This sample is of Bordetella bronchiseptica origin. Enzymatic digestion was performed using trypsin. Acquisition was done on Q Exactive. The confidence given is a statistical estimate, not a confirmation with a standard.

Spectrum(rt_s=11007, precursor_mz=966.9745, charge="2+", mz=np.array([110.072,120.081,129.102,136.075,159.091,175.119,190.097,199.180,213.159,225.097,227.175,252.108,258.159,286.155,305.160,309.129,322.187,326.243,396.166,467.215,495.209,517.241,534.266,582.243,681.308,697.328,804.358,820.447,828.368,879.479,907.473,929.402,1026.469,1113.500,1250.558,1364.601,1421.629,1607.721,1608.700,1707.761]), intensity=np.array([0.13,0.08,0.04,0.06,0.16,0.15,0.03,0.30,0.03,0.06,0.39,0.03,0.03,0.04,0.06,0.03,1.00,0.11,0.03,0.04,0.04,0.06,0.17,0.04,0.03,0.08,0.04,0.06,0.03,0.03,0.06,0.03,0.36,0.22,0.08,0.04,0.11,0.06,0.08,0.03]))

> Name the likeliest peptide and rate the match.
LIVWGNHSPTMYPDFR - 0.99

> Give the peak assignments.
* 110.072 = imm. H
* 120.081 = imm. F
* 136.075 = imm. Y
* 159.091 = imm. W
* 175.119 = y1+
* 199.180 = a2+
* 213.159 = internal-IV
* 225.097 = internal-HS
* 227.175 = b2+
* 252.108 = internal-NH
* 258.159 = internal-VW-CO
* 286.155 = internal-VW
* 305.160 = y2-NH3+
* 309.129 = internal-GNH
* 322.187 = y2+
* 326.243 = b3+
* 495.209 = internal-WGNH
* 517.241 = y4-NH3+
* 534.266 = y4+
* 697.328 = y5+
* 804.358 = y13++
* 820.447 = b7+
* 828.368 = y6+
* 879.479 = a8+
* 907.473 = b8+
* 1026.469 = y8+
* 1113.500 = y9+
* 1250.558 = y10+
* 1364.601 = y11+
* 1421.629 = y12+
* 1607.721 = y13+

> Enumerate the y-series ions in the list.
y1, y2, y4, y5, y6, y8, y9, y10, y11, y12 and y13.

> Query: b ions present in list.
b2, b3, b7 and b8.

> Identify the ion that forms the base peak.
For m/z 322.187, the assignment is y2+: the last 2 residues (FR), charge 1+.